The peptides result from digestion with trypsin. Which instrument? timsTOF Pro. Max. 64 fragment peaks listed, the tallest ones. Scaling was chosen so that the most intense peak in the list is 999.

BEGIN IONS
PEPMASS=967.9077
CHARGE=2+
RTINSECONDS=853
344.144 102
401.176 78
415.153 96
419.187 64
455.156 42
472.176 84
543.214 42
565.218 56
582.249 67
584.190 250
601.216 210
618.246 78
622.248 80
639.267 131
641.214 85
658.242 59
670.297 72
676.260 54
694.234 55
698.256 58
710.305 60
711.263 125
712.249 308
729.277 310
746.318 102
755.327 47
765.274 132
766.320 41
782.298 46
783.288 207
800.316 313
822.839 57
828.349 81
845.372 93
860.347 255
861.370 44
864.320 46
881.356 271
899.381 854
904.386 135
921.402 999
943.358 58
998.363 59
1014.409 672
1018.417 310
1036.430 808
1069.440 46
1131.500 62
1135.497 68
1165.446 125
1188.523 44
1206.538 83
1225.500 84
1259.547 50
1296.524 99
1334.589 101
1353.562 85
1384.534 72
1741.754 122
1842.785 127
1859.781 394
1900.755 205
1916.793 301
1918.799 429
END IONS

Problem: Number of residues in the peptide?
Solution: A total of 22 residues.

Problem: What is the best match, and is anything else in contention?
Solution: GGDNAGEGAAVDPNAGYGANTG - high

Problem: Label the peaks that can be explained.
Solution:
* 419.187 = y5
* 582.249 = y6
* 639.267 = y7
* 710.305 = y8
* 921.402 = y10
* 1036.430 = y11
* 1135.497 = y12
* 1206.538 = y13
* 1334.589 = y15
* 415.153 = b5
* 472.176 = b6
* 601.216 = b7
* 658.242 = b8
* 729.277 = b9
* 800.316 = b10
* 899.381 = b11
* 1014.409 = b12
* 1225.500 = b14
* 1353.562 = b16
* 1859.781 = b21
* 401.176 = y5-H2O
* 565.218 = y6-NH3
* 622.248 = y7-NH3
* 1018.417 = y11-H2O
* 1188.523 = y13-H2O
* 1259.547 = y14-H2O
* 455.156 = b6-NH3
* 584.190 = b7-NH3
* 641.214 = b8-NH3
* 711.263 = b9-H2O
* 712.249 = b9-NH3
* 782.298 = b10-H2O
* 783.288 = b10-NH3

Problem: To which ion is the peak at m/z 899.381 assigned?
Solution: That's b11 at m/z 899.381, in other words the first 11 residues (GGDNAGEGAAV), charge 1+.